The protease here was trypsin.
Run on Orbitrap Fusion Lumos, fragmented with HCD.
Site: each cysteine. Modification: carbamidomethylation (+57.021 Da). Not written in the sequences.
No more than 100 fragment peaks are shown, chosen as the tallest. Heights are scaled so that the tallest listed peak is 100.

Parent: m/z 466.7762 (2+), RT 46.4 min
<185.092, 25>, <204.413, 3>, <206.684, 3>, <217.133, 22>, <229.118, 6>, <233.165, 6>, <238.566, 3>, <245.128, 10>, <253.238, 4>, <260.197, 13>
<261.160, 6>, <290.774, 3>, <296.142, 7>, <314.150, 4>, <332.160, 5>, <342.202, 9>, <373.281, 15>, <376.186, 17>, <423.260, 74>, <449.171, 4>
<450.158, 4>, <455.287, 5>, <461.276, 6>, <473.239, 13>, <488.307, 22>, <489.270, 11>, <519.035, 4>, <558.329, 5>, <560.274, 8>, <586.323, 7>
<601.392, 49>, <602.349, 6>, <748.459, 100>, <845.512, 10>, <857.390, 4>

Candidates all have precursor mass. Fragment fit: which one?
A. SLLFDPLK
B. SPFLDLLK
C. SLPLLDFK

B, SPFLDLLK.

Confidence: 99%
Peaks accounted for: 260.197 (y2) | 373.281 (y3) | 488.307 (y4) | 601.392 (y5) | 748.459 (y6) | 845.512 (y7) | 423.260 (y7 2+) | 185.092 (b2) | 332.160 (b3) | 560.274 (b5) | 314.150 (b3-H2O) | 217.133 (internal PF-CO) | 229.118 (internal LD) | 233.165 (internal FL-CO) | 245.128 (internal PF) | 261.160 (internal FL) | 342.202 (internal LDL) | 376.186 (internal FLD) | 455.287 (internal LDLL) | 473.239 (internal PFLD) | 489.270 (internal FLDL) | 586.323 (internal PFLDL)